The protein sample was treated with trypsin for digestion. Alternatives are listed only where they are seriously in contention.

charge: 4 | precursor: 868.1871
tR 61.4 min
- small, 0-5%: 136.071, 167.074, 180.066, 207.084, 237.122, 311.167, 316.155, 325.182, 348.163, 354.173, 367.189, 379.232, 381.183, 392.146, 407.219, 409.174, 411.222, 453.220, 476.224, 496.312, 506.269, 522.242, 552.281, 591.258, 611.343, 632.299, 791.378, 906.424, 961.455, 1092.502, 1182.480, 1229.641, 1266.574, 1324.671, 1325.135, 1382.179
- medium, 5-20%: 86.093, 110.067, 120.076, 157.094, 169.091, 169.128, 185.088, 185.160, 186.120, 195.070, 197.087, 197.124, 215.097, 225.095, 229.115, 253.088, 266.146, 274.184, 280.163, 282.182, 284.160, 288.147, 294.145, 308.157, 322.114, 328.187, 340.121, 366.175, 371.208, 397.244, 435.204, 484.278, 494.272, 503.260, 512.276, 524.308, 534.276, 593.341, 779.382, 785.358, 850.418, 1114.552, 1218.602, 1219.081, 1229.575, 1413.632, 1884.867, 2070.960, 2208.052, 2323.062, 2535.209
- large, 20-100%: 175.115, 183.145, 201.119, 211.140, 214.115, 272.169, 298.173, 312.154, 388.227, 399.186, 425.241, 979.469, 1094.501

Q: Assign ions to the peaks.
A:
  175.115 y(1)
  186.120 a(2)
  197.087 b(2)-NH3
  214.115 b(2)
  274.184 y(2)
  284.160 internal-SPV
  294.145 b(3)-NH3
  308.157 y(5)-NH3^2+
  311.167 b(3)
  316.155 internal-TVD
  328.187 internal-VDL
  348.163 internal-EAF
  371.208 y(3)-NH3
  381.183 y(6)-H2O^2+
  388.227 y(3)
  392.146 internal-FED
  397.244 internal-LSPV
  407.219 b(4)-NH3
  425.241 internal-PVDL
  453.220 internal-IDHS
  494.272 b(5)-NH3
  503.260 y(4)
  524.308 internal-PVDLV
  632.299 y(5)
  779.382 y(6)
  785.358 y(13)^2+
  850.418 y(7)
  961.455 y(8)-H2O
  979.469 y(8)
  1094.501 y(9)
  1218.602 y(21)^2+
  1266.574 y(11)
  1324.671 y(23)^2+
  1382.179 y(24)^2+
  1413.632 y(12)
  1884.867 y(16)
  2070.960 y(18)
  2208.052 y(19)
  2323.062 y(20)
  2535.209 y(22)

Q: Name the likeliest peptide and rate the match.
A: VNPLSPVDLVIDHSVTVDRFGDDEAFEDNVR (prob. 0.99)

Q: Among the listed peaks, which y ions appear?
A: y1, y2, y3, y4, y5, y6, y7, y8, y9, y11, y12, y13, y16, y18, y19, y20, y21, y22, y23 and y24.

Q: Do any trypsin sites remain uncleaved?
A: The missed-cleavage count is 1, with no cut after R19.